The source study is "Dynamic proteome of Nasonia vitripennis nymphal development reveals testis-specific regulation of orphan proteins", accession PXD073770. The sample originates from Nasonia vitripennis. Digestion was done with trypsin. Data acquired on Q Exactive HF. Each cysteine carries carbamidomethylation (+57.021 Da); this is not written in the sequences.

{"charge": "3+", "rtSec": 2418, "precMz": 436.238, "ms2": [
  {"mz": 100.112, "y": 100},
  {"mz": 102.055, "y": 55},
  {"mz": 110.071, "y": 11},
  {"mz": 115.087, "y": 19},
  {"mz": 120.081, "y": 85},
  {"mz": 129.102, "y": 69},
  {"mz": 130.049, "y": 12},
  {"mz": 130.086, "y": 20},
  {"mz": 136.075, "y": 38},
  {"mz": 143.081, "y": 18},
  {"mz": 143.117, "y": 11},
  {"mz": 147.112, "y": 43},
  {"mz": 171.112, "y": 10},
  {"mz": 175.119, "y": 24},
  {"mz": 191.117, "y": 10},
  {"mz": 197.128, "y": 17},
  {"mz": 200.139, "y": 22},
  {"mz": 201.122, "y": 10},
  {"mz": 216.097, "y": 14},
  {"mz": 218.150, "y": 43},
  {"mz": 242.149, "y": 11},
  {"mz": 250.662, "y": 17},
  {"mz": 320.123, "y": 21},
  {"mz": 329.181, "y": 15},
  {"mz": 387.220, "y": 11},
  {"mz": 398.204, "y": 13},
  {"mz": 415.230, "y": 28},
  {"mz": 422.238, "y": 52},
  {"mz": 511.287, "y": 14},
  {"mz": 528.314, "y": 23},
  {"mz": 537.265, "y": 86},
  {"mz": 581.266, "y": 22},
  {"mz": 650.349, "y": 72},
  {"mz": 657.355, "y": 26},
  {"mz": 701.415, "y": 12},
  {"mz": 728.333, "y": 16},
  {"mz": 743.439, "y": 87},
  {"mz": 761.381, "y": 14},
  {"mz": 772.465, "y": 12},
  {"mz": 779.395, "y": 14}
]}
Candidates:
1) AKTNLEIDGFAK - 0.99
Mods: none | Elemental formula: C58H95N15O19 | Theoretical neutral mass: 1305.6929 Da | Explained intensity: 62% | Cleavages seen: 8 of 11 | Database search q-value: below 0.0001 | Protein's organism: Nasonia vitripennis
Peak identities:
y5	537.265
immonium F	120.081
y6	650.349
y1-H2O	129.102
immonium E	102.055
y4	422.238
y2	218.150
y1	147.112
b4	415.230
b6	657.355
b5	528.314
b2	200.139
internal DGF	320.123
y1-NH3	130.086
b6^2	329.181
internal TN	216.097
b5-NH3	511.287
y7-H2O	761.381
y7	779.395
b4-NH3	398.204
y2-NH3	201.122